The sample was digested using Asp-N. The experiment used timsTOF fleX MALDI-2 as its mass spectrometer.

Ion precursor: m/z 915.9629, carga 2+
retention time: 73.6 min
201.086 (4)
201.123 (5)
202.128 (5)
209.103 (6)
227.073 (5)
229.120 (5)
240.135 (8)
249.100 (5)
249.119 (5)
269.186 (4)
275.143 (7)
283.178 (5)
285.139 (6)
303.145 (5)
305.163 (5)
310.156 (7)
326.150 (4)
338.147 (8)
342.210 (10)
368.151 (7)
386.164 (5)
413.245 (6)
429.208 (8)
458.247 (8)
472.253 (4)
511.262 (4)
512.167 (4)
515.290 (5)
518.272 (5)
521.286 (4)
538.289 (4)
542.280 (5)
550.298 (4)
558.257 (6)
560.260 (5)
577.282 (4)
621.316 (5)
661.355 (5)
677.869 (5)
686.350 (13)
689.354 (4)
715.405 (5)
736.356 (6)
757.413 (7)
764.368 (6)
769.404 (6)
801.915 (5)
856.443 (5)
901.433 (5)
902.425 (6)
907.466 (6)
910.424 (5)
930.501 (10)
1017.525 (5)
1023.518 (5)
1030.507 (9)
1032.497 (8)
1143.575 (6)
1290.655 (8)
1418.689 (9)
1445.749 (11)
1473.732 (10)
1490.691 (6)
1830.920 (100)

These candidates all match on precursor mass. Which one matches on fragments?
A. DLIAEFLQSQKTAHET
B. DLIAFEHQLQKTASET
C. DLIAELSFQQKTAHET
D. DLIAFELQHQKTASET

Option A, DLIAEFLQSQKTAHET.

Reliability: 99%
Assigned peaks: 386.16 (y3) | 558.26 (y5) | 686.35 (y6) | 901.43 (y8) | 1418.69 (y12) | 801.92 (y14++) | 229.12 (b2) | 413.25 (b4) | 542.28 (b5) | 689.35 (b6) | 930.50 (b8) | 1017.53 (b9) | 1445.75 (b13) | 856.44 (b15++) | 368.15 (y3-H2O) | 736.36 (y13-H2O++) | 201.12 (a2) | 661.36 (a6) | 907.47 (precursor-NH3++) | 338.15 (internal-AHE) | 472.25 (internal-QSQK)